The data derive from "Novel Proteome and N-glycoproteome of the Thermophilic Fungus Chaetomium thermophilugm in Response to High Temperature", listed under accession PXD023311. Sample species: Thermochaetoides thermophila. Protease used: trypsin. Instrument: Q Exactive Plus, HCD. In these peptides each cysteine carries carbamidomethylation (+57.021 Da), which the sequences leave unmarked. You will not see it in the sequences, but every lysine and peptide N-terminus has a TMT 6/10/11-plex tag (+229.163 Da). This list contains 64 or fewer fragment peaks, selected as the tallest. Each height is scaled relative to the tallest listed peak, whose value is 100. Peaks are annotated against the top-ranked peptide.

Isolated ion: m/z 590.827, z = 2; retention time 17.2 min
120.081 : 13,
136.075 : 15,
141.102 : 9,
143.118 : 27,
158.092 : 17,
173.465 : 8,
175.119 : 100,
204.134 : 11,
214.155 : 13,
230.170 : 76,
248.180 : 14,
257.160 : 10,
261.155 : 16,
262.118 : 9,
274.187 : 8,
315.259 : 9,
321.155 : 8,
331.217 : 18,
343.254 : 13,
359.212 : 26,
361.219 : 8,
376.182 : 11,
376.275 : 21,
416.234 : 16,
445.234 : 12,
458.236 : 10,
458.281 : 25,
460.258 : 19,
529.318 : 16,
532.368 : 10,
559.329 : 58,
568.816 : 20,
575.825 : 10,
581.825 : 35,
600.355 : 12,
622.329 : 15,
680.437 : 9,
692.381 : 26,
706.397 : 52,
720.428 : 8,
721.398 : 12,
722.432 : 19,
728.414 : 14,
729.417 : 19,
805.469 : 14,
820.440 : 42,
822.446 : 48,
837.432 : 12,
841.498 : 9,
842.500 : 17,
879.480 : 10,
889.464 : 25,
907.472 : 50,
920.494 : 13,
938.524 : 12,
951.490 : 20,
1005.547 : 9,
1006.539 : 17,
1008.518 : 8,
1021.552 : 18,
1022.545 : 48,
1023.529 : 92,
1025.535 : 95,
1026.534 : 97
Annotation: imm. F 120.08; y1-NH3 158.09; y1 175.12; whole tag 230.17; y2-NH3 257.16; y2 274.19; a1 331.22; b1 359.21; y3 361.22; y4-NH3 458.24; b2 460.26; b3 559.33; prec-H2O++ 581.83; y5 622.33; b4 706.40; y6 721.40; b5 820.44; y7 822.45; a6 879.48; b6-H2O 889.46; b6 907.47; b7 1006.54
Top hit: ETVFNSVR
Reliability: high, 99%
Not ruled out: nothing close
Molecular formula: C49[13C]4H86N13[15N]O16
Calculated monoisotopic mass: 1179.6451 Da
Bonds covered: 7 of 7
Protein's organism: Chaetomium thermophilum
Precursor neutral mass: 1179.639 Da
Order not fixed by the main ion series: none